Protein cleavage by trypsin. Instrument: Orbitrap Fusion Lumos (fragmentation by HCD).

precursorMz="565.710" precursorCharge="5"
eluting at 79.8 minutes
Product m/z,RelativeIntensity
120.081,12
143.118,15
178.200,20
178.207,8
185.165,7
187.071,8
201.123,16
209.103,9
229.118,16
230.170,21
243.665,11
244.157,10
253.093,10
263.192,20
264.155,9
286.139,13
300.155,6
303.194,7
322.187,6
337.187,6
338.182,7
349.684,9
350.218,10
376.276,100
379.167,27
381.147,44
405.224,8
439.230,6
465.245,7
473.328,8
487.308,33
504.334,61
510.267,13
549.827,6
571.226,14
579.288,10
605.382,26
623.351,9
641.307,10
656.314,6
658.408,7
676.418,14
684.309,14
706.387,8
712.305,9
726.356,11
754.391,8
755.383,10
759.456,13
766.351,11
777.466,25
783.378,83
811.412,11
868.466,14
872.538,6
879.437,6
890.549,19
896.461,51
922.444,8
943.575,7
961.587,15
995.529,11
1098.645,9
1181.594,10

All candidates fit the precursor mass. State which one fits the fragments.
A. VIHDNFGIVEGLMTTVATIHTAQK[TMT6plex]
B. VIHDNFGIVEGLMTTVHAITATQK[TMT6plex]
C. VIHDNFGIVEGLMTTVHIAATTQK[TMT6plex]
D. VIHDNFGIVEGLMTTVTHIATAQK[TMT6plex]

Candidate B.

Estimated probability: 99%
Peak identities: 120.081: imm. F, 185.165: a2, 187.071: int EG, 201.123: int TV, 209.103: int HA, 229.118: int VE, 230.170: tag ion, 244.157: y2-NH3^2+, 253.093: int HD, 286.139: int VEG, 300.155: int EGL, 303.194: y3^2+, 322.187: int HAI, 338.182: int TVH, 350.218: b3, 376.276: y1, 439.230: int TTVH, 465.245: b4, 487.308: y2-NH3, 504.334: y2, 549.827: y8^2+, 579.288: b5, 605.382: y3, 658.408: y4-H2O, 676.418: y4, 726.356: b6, 755.383: a7, 759.456: y5-H2O, 766.351: b7-NH3, 777.466: y5, 783.378: b7, 868.466: a8, 872.538: y6-H2O, 879.437: b8-NH3, 890.549: y6, 896.461: b8, 943.575: y7-H2O, 961.587: y7, 995.529: b9, 1098.645: y8, 1181.594: b11